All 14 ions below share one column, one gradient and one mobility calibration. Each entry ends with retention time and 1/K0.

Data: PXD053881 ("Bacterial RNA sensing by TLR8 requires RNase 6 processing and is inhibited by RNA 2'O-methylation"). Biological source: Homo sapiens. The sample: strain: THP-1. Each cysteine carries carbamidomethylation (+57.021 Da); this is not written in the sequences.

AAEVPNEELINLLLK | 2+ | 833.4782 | 88.1 min | 1.105
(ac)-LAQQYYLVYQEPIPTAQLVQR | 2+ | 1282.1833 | 85.0 min | 1.321
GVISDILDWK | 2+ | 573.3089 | 83.9 min | 0.865
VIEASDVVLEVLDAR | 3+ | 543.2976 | 88.5 min | 0.826
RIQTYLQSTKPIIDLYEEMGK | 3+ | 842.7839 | 77.2 min | 0.979
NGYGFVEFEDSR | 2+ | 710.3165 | 59.0 min | 0.981
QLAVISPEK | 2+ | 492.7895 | 27.4 min | 0.826
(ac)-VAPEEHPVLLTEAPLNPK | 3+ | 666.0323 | 66.7 min | 0.948
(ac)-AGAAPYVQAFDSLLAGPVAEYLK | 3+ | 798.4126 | 95.3 min | 0.931
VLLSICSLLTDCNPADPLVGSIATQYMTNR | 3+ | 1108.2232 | 94.3 min | 1.067
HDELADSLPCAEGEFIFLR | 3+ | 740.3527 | 84.1 min | 0.883
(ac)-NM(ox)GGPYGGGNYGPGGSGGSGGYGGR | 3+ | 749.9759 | 24.2 min | 0.846
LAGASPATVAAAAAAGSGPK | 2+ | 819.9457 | 47.9 min | 1.059
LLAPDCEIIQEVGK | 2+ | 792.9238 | 68.7 min | 1.048